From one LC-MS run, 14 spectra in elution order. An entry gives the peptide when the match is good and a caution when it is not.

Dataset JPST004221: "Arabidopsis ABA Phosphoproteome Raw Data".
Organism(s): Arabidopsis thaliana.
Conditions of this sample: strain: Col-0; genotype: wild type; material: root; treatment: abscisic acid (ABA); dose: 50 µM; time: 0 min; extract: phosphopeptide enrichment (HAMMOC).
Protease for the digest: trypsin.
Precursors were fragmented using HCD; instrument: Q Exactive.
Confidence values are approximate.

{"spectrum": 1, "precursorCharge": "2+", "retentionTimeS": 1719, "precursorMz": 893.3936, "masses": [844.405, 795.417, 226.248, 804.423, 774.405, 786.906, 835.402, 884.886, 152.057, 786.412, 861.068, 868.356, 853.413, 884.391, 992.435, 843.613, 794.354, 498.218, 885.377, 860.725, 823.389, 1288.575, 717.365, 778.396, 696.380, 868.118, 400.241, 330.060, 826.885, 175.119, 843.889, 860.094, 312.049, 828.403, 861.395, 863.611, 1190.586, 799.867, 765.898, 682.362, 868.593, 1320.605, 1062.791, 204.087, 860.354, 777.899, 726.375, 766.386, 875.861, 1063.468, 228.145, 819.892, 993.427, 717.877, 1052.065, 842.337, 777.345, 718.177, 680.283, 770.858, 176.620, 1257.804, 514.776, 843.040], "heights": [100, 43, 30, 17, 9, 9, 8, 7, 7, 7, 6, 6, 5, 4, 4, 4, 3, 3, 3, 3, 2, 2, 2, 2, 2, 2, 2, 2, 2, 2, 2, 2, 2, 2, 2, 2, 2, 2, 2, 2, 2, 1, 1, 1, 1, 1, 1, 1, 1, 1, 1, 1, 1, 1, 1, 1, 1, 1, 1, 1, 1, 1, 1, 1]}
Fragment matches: 844.405 [p-H3PO4++], 884.886 [p-NH3++], 884.391 [p-H2O++], 992.435 [y8+], 794.354 [b8+], 498.218 [y3+], 1288.575 [b13+], 696.380 [b8-H3PO4+], 400.241 [y3-H3PO4+], 175.119 [y1+], 1190.586 [b13-H3PO4+], 1320.605 [y12+], 1063.468 [y9+], 228.145 [b2+]
Leading candidate: RAAS[Phospho]GSLAPPNADRS[Phospho]R (moderate) or RAASGS[Phospho]LAPPNADRS[Phospho]R (very weak)
The doubt is over which residue is modified.

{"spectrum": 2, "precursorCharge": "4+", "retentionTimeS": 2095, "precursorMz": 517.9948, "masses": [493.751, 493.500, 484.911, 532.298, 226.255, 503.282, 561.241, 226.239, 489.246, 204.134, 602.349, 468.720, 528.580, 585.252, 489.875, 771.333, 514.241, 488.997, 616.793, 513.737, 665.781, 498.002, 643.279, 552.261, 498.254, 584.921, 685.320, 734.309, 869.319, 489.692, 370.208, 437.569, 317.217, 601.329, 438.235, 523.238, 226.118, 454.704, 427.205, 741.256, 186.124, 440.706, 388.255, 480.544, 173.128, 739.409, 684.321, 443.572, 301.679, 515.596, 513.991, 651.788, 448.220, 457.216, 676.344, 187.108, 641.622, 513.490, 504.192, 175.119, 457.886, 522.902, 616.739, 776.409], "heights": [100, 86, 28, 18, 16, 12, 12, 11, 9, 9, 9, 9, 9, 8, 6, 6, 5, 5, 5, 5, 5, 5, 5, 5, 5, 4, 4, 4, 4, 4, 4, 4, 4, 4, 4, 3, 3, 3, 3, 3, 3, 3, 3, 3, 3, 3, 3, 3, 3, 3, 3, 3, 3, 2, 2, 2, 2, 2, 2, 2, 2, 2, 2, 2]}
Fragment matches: 493.751 [p-H3PO4++++ M+1], 493.500 [p-H3PO4++++], 532.298 [y10++], 503.282 [y5+], 561.241 [b14+++], 204.134 [y2+], 602.349 [y6+], 585.252 [b15+++ M+1], 489.875 [b12+++], 771.333 [b7-H3PO4+], 514.241 [b5-H3PO4+], 616.793 [b11-H3PO4++], 513.737 [p-NH3++++], 665.781 [b11++], 643.279 [b6-H3PO4+], 584.921 [b15+++], 685.320 [b12-H3PO4++], 734.309 [b12++], 869.319 [b7+], 370.208 [y7++], 317.217 [y3+], 523.238 [b13+++ M+1], 226.118 [int(PQ)], 454.704 [b8-H3PO4++], 427.205 [b4-H3PO4+], 741.256 [b6+], 186.124 [y2-H2O+], 388.255 [y4+], 739.409 [y7+], 443.572 [y12+++], 301.679 [y6++], 515.596 [y14+++], 513.991 [p-NH3++++ M+1], 676.344 [int(PQVHVD)], 187.108 [y2-NH3+], 641.622 [b17+++], 513.490 [p-H2O++++], 522.902 [b13+++]
Leading candidate: SRNS[Phospho]SEQHPQVHVDALGK (weak) or S[Phospho]RNSSEQHPQVHVDALGK (very weak) or SRNSS[Phospho]EQHPQVHVDALGK (very weak)
The doubt is over which residue is modified.

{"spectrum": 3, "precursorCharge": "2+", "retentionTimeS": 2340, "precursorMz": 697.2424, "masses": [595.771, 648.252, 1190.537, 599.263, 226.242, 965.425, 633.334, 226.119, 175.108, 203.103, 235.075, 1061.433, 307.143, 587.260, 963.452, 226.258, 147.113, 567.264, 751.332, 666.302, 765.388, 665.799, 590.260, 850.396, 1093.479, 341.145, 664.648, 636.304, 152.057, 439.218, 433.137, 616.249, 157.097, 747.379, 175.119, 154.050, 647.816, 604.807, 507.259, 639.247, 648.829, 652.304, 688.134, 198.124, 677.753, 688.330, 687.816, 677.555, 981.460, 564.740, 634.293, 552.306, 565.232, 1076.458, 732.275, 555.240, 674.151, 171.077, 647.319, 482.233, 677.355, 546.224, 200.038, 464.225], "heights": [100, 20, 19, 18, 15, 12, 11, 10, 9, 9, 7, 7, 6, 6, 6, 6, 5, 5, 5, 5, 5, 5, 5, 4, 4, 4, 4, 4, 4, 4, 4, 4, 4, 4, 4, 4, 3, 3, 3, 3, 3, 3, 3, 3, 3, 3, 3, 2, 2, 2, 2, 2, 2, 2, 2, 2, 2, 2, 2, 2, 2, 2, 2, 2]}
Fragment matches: 648.252 [p-H3PO4++], 235.075 [b2+], 1061.433 [y9-H3PO4+], 765.388 [y7-H3PO4+], 433.137 [b4-H3PO4+], 175.119 [y1+], 652.304 [y6-H3PO4+], 732.275 [y6-H2O+], 171.077 [b2-CH4SO+], 482.233 [y4+], 546.224 [b5-H3PO4+], 464.225 [y4-H2O+]
Leading candidate: SM[Oxidation]S[Phospho]ELS[Phospho]TGYSR (weak) or SM[Oxidation]S[Phospho]ELSTGYS[Phospho]R (very weak) or SM[Oxidation]S[Phospho]ELST[Phospho]GYSR (very weak) or S[Phospho]M[Oxidation]SELS[Phospho]TGYSR (very weak)
The doubt is over which residue is modified.
Organism: Arabidopsis thaliana
Likely interfering peptide: TTPQDVDESIC[Carbamidomethyl]K (2+, m/z 696.82): 147.113 [y1+], 203.103 [b2+], 307.143 [y2+], 507.259 [y4+], 636.304 [y5+], 751.332 [y6+], 850.396 [y7+], 965.425 [y8+], 1093.479 [y9+], 1190.537 [y10+]

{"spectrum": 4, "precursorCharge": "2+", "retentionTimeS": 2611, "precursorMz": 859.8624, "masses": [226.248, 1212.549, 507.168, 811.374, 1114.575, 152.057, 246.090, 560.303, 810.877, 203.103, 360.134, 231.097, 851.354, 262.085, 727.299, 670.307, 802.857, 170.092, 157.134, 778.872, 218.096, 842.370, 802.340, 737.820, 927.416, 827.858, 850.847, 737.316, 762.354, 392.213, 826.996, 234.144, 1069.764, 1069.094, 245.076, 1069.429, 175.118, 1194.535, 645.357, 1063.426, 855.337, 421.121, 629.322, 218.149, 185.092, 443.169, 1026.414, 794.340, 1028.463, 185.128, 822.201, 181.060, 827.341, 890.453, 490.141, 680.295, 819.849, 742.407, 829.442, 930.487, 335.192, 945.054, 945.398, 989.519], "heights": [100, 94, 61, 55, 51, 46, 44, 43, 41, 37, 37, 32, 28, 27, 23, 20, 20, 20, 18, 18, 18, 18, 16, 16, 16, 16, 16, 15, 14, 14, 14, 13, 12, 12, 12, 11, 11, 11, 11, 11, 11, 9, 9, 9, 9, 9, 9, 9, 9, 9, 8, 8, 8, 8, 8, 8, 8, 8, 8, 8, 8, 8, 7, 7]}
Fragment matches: 1212.549 [y12+], 507.168 [b4+], 811.374 [p-H3PO4++ M+1], 1114.575 [y12-H3PO4+], 246.090 [b2+], 560.303 [y6+], 810.877 [p-H3PO4++], 360.134 [b3+], 851.354 [p-H2O++ M+1], 262.085 [int(NM[Oxidation])], 727.299 [y7+], 218.096 [a2+], 737.820 [y14++ M+1], 927.416 [y9+], 827.858 [p-CH4SO++], 850.847 [p-H2O++], 737.316 [y14++], 392.213 [y4+], 234.144 [y2+], 1194.535 [y12-H2O+], 629.322 [y7-H3PO4+], 185.092 [int(PS)], 443.169 [b4-CH4SO+], 1028.463 [y10+], 490.141 [b4-NH3+], 680.295 [y13++], 742.407 [y8-H3PO4+], 829.442 [y9-H3PO4+], 930.487 [y10-H3PO4+], 335.192 [y3+]
Leading candidate: NMNM[Oxidation]PSTSLS[Phospho]PAGTSK (very strong)
Mass error: +2.9 ppm

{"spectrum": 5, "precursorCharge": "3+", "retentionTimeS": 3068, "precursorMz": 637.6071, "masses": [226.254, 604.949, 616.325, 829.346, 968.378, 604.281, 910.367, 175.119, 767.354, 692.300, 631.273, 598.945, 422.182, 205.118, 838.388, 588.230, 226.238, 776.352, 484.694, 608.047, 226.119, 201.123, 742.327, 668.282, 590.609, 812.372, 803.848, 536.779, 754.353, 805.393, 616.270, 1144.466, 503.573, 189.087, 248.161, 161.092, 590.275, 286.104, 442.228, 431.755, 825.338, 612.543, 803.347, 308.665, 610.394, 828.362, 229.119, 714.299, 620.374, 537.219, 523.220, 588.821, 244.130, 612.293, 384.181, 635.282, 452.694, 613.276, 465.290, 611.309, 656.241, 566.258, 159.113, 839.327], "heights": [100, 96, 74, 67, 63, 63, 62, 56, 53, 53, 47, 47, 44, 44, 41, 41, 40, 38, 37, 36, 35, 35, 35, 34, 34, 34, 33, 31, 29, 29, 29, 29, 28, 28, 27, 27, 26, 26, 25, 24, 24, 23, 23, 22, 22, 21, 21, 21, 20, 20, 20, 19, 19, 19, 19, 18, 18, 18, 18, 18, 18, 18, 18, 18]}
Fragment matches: 604.949 [p-H3PO4+++], 910.367 [b9+], 175.119 [y1+], 767.354 [y6+], 422.182 [y3+], 838.388 [y7+], 668.282 [y5+], 1144.466 [b11+], 537.219 [b10++], 384.181 [y6++]
Leading candidate: KGSGLS[Phospho]GDQYAVM[Oxidation]VSC[Carbamidomethyl]R (weak) or KGS[Phospho]GLSGDQYAVM[Oxidation]VSC[Carbamidomethyl]R (weak) or KGSGLSGDQY[Phospho]AVM[Oxidation]VSC[Carbamidomethyl]R (very weak)
The doubt is over which residue is modified.

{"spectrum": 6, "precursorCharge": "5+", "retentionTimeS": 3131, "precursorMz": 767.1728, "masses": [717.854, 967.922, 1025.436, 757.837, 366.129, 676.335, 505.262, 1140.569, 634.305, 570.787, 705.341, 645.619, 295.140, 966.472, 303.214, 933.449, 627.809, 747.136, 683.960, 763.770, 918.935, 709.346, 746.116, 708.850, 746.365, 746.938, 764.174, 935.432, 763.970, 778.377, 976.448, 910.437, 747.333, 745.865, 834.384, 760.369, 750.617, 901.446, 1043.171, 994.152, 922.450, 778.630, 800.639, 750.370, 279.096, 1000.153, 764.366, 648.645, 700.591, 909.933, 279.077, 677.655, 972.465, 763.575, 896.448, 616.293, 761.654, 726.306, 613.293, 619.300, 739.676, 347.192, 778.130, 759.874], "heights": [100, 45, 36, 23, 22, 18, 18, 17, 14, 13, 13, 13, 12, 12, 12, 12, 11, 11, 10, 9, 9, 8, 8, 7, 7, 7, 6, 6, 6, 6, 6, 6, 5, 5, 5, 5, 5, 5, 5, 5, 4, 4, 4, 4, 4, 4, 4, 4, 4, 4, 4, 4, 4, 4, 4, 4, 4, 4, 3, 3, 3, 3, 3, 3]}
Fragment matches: 505.262 [y5+], 634.305 [y6+], 705.341 [y7+], 966.472 [b29+++], 933.449 [b28+++], 763.770 [p-NH3^5], 764.174 [p-NH3^5 M+2], 935.432 [y9+], 763.970 [p-NH3^5 M+1], 834.384 [y8+], 901.446 [y18++], 1043.171 [b31+++], 1000.153 [b30+++], 648.645 [b19+++], 677.655 [b20+++], 972.465 [b19++], 763.575 [p-H2O^5], 616.293 [y6-H2O+], 739.676 [b22+++], 347.192 [y3+], 759.874 [b14++]
Leading candidate: RPS[Phospho]PAKDASVETAKPDAAASGEGEKPVAVTEAEGTKAE (very weak) or RPSPAKDAS[Phospho]VETAKPDAAASGEGEKPVAVTEAEGTKAE (very weak) or RPSPAKDASVET[Phospho]AKPDAAASGEGEKPVAVTEAEGTKAE (very weak) or RPSPAKDASVETAKPDAAAS[Phospho]GEGEKPVAVTEAEGTKAE (very weak)
The doubt is over which residue is modified.

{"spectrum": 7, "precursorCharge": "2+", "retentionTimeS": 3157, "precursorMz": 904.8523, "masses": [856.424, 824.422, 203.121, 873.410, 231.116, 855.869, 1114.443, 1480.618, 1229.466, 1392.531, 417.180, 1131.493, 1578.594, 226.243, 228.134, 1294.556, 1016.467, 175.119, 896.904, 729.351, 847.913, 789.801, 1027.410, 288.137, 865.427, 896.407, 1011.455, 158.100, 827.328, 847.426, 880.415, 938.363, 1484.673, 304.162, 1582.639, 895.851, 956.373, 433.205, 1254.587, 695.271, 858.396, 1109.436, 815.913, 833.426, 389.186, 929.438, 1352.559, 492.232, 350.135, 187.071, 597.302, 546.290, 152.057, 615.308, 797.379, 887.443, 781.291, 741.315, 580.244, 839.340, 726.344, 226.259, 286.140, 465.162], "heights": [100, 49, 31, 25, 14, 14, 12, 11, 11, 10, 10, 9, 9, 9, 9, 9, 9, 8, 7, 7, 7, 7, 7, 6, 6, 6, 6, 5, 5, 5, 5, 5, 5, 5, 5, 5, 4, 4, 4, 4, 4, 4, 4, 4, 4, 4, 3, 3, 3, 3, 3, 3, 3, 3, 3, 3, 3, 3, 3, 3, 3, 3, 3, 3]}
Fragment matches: 203.121 [a2+], 231.116 [b2+], 855.869 [p-H3PO4++], 1114.443 [y9+], 1480.618 [y13-H3PO4+], 1229.466 [y10+], 1392.531 [y11+], 417.180 [b4+], 1131.493 [y10-H3PO4+], 1578.594 [y13+], 1294.556 [y11-H3PO4+], 1016.467 [y9-H3PO4+], 175.119 [y1+], 729.351 [y6-H3PO4+], 789.801 [y13++], 1027.410 [y8+], 288.137 [b3+], 827.328 [y6+], 938.363 [y7-H2O+], 304.162 [y2+], 895.851 [p-H2O++], 956.373 [y7+], 433.205 [y3+], 695.271 [b6+], 858.396 [y7-H3PO4+], 389.186 [a4+], 929.438 [y8-H3PO4+], 350.135 [int(GEY)], 187.071 [int(GE)], 546.290 [y4+], 615.308 [y5-H3PO4+], 781.291 [y13-NH3++], 580.244 [b5+], 839.340 [y14++], 286.140 [int(VGE)], 465.162 [int(GEYD)]
Leading candidate: MVGEYDSAENS[Phospho]LEER (strong)
Mass error: -3.9 ppm

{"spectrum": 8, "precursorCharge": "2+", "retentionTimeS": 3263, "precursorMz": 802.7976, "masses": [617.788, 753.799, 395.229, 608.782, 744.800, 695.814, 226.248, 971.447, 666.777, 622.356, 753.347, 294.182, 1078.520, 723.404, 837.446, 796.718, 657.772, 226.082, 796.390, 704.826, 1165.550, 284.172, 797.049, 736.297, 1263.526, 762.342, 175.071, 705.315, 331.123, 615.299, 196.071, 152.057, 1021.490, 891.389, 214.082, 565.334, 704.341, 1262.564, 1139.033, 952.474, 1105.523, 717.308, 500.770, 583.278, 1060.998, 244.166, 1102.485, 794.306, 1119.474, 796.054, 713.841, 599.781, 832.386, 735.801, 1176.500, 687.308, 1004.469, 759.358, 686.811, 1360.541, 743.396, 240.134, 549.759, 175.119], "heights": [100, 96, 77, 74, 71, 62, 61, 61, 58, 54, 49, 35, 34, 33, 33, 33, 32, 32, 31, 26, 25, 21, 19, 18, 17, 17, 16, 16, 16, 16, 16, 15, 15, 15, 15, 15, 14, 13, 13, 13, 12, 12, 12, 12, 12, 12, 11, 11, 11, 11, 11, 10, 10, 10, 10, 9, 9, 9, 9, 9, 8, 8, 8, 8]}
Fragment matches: 395.229 [y3+], 666.777 [y13-H3PO4++], 622.356 [y6+], 294.182 [y2+], 1078.520 [y11-H3PO4+], 723.404 [y7+], 837.446 [y8+], 1165.550 [y12-H3PO4+], 1263.526 [y12+], 175.071 [b2+], 331.123 [b4-H3PO4+], 1021.490 [y10-H3PO4+], 565.334 [y5+], 952.474 [y9+], 583.278 [y12-H3PO4++], 1119.474 [y10+], 1176.500 [y11+]
Leading candidate: SSS[Phospho]SGS[Phospho]DNTGGITFK (strong)
Mass error: +0.1 ppm

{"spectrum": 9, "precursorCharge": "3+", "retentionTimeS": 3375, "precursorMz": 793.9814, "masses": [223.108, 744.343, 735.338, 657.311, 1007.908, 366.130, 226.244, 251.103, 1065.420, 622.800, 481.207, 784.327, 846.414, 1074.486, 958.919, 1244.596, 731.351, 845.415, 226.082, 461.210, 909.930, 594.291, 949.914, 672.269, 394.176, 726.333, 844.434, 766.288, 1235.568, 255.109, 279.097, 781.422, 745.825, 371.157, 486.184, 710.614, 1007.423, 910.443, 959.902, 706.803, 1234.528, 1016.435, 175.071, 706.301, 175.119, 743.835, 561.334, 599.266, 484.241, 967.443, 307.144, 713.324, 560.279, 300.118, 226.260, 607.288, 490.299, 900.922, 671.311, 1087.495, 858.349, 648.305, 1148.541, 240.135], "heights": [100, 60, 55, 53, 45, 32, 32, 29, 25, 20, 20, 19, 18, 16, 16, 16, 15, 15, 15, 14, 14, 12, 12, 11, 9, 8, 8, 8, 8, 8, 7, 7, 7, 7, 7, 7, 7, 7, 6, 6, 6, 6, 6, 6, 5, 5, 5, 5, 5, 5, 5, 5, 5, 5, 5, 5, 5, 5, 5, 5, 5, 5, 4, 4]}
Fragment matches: 223.108 [a2+], 1007.908 [y19++], 366.130 [b3+], 251.103 [b2+], 1065.420 [y20++], 958.919 [y19-H3PO4++], 672.269 [y19+++], 766.288 [y14++], 781.422 [y8+], 371.157 [int(PSDA)], 710.614 [y20+++], 1007.423 [b10+], 1016.435 [y20-H3PO4++], 561.334 [y6+], 484.241 [int(PSDAI)], 300.118 [int(DPS)], 490.299 [y5+], 858.349 [y16++]
Leading candidate: SYDPSDAIGTS[Phospho]S[Phospho]EEGYAGASKK (weak) or SYDPSDAIGT[Phospho]SS[Phospho]EEGYAGASKK (very weak) or SYDPSDAIGT[Phospho]S[Phospho]SEEGYAGASKK (very weak)
The doubt is over which residue is modified.

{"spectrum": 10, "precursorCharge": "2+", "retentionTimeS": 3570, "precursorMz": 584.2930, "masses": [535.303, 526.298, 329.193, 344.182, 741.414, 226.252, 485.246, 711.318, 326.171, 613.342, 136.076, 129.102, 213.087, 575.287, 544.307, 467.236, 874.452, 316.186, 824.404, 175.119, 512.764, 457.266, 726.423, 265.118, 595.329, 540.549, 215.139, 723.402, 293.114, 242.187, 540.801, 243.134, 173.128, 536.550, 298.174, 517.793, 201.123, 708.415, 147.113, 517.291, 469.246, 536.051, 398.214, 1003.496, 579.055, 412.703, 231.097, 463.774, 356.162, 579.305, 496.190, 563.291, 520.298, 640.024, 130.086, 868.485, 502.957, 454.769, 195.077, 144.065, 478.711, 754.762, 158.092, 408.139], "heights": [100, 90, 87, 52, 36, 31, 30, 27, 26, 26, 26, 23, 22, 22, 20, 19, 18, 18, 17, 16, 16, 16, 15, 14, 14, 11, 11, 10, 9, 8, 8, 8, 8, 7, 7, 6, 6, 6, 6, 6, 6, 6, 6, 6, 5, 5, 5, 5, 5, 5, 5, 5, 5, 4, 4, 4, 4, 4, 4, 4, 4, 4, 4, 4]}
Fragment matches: 535.303 [p-H3PO4++], 329.193 [y3+], 344.182 [b3+], 741.414 [b7-H3PO4+], 485.246 [y5-H3PO4+], 711.318 [y6+], 326.171 [b3-H2O+], 613.342 [y6-H3PO4+], 213.087 [b2-H2O+], 575.287 [p-H2O++], 316.186 [a3+], 824.404 [y7+], 175.119 [y1+], 512.764 [y9++], 457.266 [b4+], 726.423 [y7-H3PO4+], 242.187 [int(LK)], 173.128 [int(SL-CO)], 201.123 [int(SL)], 469.246 [y8++], 398.214 [y4-H3PO4+], 412.703 [y7++], 231.097 [b2+], 463.774 [y9-H3PO4++], 356.162 [y6++], 496.190 [y4+], 144.065 [b1+], 158.092 [y1-NH3+]
Leading candidate: [Acetyl]-TSLLKSS[Phospho]PGR (very strong)
Mass error: +1.5 ppm

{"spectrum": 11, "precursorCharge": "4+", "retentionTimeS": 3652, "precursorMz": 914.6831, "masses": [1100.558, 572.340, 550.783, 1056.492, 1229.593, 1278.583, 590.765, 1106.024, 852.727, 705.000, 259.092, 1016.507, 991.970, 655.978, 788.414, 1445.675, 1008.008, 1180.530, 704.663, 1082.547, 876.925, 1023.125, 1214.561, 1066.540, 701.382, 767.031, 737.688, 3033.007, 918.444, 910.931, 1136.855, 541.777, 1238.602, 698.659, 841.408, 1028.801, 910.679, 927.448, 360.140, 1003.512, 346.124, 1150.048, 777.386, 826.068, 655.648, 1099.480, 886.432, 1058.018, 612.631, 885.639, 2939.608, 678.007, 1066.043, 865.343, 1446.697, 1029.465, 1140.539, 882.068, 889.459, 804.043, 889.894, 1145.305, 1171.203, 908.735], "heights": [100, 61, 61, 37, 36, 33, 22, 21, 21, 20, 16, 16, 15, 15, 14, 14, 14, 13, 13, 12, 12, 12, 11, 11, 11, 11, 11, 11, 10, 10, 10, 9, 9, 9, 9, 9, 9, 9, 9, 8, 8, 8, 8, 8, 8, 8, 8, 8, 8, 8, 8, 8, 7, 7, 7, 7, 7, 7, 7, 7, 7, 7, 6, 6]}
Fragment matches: 1100.558 [y10+], 572.340 [y5+], 550.783 [y10++], 1056.492 [b19++], 1229.593 [y11+], 1278.583 [b23++], 1106.024 [b20++], 852.727 [b23+++], 705.000 [b19+++ M+1], 259.092 [int(EE)], 991.970 [b18++], 788.414 [y7+], 1445.675 [y13+], 704.663 [b19+++], 1082.547 [y10-H2O+], 876.925 [b16++], 701.382 [y6+], 737.688 [b20+++], 918.444 [b17-H2O++], 1136.855 [b31+++], 541.777 [y10-H2O++], 841.408 [b15++], 1028.801 [b28+++], 927.448 [b17++], 360.140 [int(TEE)], 1003.512 [y9+], 346.124 [int(SEE)], 1140.539 [b21-H2O++], 889.459 [y8+]
Leading candidate: KKES[Phospho]STEEVKPSASIATEEVSEEPNTSEPQVTK (very weak) or KKESS[Phospho]TEEVKPSASIATEEVSEEPNTSEPQVTK (very weak) or KKESSTEEVKPS[Phospho]ASIATEEVSEEPNTSEPQVTK (very weak) or KKESST[Phospho]EEVKPSASIATEEVSEEPNTSEPQVTK (very weak)
The doubt is over which residue is modified.

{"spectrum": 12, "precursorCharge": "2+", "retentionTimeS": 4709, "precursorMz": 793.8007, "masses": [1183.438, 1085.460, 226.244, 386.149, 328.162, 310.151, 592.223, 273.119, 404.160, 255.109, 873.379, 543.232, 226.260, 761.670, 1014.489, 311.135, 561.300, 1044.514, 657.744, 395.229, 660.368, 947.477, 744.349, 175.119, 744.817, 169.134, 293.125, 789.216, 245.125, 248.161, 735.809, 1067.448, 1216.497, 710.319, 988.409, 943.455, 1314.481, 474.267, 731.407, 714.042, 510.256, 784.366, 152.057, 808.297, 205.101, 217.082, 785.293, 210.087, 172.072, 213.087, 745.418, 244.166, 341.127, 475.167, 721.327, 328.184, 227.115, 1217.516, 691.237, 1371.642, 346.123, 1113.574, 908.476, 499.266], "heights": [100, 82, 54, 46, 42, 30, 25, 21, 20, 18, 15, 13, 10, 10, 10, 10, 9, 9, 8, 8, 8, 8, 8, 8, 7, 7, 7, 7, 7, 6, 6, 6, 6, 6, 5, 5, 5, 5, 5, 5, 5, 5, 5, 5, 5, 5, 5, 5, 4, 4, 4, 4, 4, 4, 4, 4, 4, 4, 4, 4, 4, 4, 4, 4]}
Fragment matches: 1183.438 [y9+], 1085.460 [y9-H3PO4+], 386.149 [b5-H2O+], 592.223 [y9++], 273.119 [b4+], 404.160 [b5+], 255.109 [b4-H2O+], 873.379 [y7-H3PO4+], 543.232 [y9-H3PO4++], 657.744 [y10++], 395.229 [y3+], 744.817 [p-H3PO4++], 789.216 [int(PDYS[Phospho]MD)], 245.125 [a4+], 248.161 [y2+], 1216.497 [y10-H3PO4+], 710.319 [y6-H3PO4+], 988.409 [y8-H3PO4+], 1314.481 [y10+], 510.256 [y4+], 808.297 [y6+], 785.293 [p-NH3++], 172.072 [b3+], 213.087 [int(PD)]
Leading candidate: GGGTMPDYS[Phospho]MDFTK (very strong)
Mass error: +2.4 ppm

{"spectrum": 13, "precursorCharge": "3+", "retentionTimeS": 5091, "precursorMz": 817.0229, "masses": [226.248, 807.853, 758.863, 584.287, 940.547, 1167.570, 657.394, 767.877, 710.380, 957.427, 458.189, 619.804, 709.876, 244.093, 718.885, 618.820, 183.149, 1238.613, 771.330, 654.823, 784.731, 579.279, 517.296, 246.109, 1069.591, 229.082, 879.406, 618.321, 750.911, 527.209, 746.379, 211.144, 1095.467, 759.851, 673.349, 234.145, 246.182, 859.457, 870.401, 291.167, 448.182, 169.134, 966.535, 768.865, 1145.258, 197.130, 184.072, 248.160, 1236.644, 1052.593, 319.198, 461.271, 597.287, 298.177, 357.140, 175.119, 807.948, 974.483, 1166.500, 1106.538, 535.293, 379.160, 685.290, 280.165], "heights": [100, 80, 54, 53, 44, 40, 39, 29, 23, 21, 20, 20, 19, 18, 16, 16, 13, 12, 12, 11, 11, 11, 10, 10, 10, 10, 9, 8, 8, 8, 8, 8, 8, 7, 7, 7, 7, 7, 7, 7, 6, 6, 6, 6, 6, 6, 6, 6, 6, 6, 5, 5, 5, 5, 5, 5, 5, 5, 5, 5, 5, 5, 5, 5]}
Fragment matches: 584.287 [y11++], 1167.570 [y11+], 957.427 [y9+], 458.189 [b4+], 619.804 [y12++], 1238.613 [y12+], 771.330 [y7+], 517.296 [y5+], 1069.591 [y11-H3PO4+], 229.082 [b2+], 527.209 [b5-H2O+], 673.349 [y7-H3PO4+], 859.457 [y9-H3PO4+], 870.401 [y8+], 248.160 [y2+], 319.198 [y3+], 298.177 [int(PLS)], 357.140 [b3+], 535.293 [y11-H3PO4++], 280.165 [int(PLS-H2O)]
Leading candidate: [Acetyl]-ADQTSDSTS[Phospho]PVAPLSVSS[Phospho]PTATK (weak) or [Acetyl]-ADQTSDSTS[Phospho]PVAPLSVS[Phospho]SPTATK (very weak) or [Acetyl]-ADQTS[Phospho]DSTSPVAPLSVSS[Phospho]PTATK (very weak) or [Acetyl]-ADQTSDS[Phospho]TSPVAPLSVSS[Phospho]PTATK (very weak)
The doubt is over which residue is modified.

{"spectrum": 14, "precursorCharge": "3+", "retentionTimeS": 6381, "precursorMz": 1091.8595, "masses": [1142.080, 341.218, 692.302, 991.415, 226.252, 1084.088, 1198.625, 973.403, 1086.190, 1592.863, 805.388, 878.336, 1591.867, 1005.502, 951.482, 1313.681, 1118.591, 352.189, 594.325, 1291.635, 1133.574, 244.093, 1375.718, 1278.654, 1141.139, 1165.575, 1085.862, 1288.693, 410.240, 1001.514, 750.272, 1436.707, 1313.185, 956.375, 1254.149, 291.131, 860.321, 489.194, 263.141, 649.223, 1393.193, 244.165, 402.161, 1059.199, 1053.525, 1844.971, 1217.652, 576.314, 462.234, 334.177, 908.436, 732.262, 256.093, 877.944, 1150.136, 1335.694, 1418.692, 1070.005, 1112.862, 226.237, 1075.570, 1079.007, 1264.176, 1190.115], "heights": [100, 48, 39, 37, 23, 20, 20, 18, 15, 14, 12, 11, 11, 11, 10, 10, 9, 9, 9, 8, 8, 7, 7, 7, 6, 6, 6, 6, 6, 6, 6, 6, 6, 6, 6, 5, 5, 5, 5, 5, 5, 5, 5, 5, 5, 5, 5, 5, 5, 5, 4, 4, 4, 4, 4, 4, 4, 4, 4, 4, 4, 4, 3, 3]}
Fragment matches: 1142.080 [y21++], 341.218 [y3+], 692.302 [y6+], 991.415 [b9+], 1198.625 [y22++], 973.403 [b9-H2O+], 1086.190 [p-NH3+++], 805.388 [y7+], 878.336 [b8+], 1005.502 [y9+], 951.482 [y17++], 1313.681 [y24++ M+1], 1118.591 [y10+], 594.325 [y6-H3PO4+], 1291.635 [b24++], 1133.574 [y21-NH3++], 244.093 [int(DQ)], 1375.718 [y13+], 1085.862 [p-H2O+++], 1288.693 [y12+], 410.240 [y4-H3PO4+], 750.272 [b7+], 1436.707 [y26++], 1313.185 [y24++], 1254.149 [y23-NH3++], 860.321 [b8-H2O+], 489.194 [b5+], 649.223 [b6+], 1393.193 [y25++], 244.165 [y2+], 402.161 [b4+], 1059.199 [p-H3PO4+++], 1217.652 [y11+], 732.262 [b7-H2O+], 256.093 [b3-H2O+], 877.944 [y16++], 1264.176 [y24-H3PO4++], 1190.115 [y22-NH3++]
Leading candidate: GTDQSC[Carbamidomethyl]TQLPGQVFNQHSAVISLLPSS[Phospho]PPK (strong)
Mass error: +0.9 ppm